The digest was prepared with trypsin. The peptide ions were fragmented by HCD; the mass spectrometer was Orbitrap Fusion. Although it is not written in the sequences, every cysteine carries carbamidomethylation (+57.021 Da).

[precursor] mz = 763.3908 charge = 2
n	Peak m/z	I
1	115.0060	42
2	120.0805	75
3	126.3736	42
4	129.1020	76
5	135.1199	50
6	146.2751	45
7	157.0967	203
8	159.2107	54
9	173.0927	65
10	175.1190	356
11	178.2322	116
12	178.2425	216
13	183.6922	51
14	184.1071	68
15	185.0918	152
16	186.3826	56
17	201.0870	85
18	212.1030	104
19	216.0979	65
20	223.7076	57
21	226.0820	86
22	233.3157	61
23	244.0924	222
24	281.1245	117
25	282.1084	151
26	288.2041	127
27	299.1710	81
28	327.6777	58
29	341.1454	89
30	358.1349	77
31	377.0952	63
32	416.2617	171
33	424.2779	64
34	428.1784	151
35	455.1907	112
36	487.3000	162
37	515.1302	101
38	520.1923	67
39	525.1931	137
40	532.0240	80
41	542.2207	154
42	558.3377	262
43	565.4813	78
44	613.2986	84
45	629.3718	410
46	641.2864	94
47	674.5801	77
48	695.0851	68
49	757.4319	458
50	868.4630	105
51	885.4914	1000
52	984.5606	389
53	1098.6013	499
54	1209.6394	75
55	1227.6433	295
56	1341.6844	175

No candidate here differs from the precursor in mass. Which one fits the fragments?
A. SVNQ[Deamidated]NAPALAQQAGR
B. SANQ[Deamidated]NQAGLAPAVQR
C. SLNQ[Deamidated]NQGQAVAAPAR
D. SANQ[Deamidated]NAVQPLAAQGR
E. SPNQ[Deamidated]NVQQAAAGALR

SPNQ[Deamidated]NVQQAAAGALR, option E.

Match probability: 98%
Assignments: 885.49 is y9 | 1098.60 is y11 | 757.43 is y8 | 629.37 is y7 | 984.56 is y10 | 175.12 is y1 | 1227.64 is y12 | 558.34 is y6 | 244.09 is int NQ[Deamidated] | 157.10 is a2 | 1341.68 is y13 | 416.26 is y4 | 487.30 is y5 | 542.22 is b5 | 185.09 is b2 | 428.18 is b4 | 282.11 is b3-NH3 | 525.19 is b5-NH3 | 288.20 is y2 | 281.12 is b3-H2O | 455.19 is int PNQ[Deamidated]N | 868.46 is y9-NH3 | 212.10 is int PN | 641.29 is b6 | 341.15 is int PNQ[Deamidated] | 613.30 is a6 | 358.13 is int NQ[Deamidated]N | 184.11 is int PN-CO | 216.10 is int NQ[Deamidated]-CO